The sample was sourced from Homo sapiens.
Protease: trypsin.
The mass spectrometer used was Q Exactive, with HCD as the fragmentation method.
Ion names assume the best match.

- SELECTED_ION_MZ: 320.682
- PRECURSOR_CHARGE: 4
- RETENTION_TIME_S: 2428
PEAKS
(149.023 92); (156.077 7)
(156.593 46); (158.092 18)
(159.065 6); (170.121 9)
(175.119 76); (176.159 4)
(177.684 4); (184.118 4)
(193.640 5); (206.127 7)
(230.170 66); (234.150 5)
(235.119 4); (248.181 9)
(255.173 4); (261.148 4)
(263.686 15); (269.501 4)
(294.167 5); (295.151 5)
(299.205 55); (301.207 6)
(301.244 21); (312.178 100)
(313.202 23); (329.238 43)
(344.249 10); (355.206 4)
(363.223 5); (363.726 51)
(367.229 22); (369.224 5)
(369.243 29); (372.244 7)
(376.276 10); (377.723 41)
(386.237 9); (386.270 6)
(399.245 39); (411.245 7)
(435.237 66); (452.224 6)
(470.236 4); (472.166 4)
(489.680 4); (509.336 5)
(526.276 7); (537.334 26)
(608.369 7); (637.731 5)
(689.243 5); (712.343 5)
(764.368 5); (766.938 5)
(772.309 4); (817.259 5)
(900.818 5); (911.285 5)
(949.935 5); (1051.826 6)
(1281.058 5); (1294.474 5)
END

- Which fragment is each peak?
  y1: 175.119
y2: 312.178
y2 2+: 156.593
y3: 411.245
y3 2+: 206.127
y4: 526.276
b1: 386.270
b1 2+: 193.640
b4 2+: 313.202
b5 2+: 377.723
b6 2+: 435.237
y1-NH3: 158.092
y2-H2O: 294.167
y2-NH3: 295.151
b3-NH3: 537.334
b4-NH3: 608.369
cleaved tag: 230.170

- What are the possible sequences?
  [+229.1629]-RPAAEDVHR
P(correct): 0.99

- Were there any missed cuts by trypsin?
  None.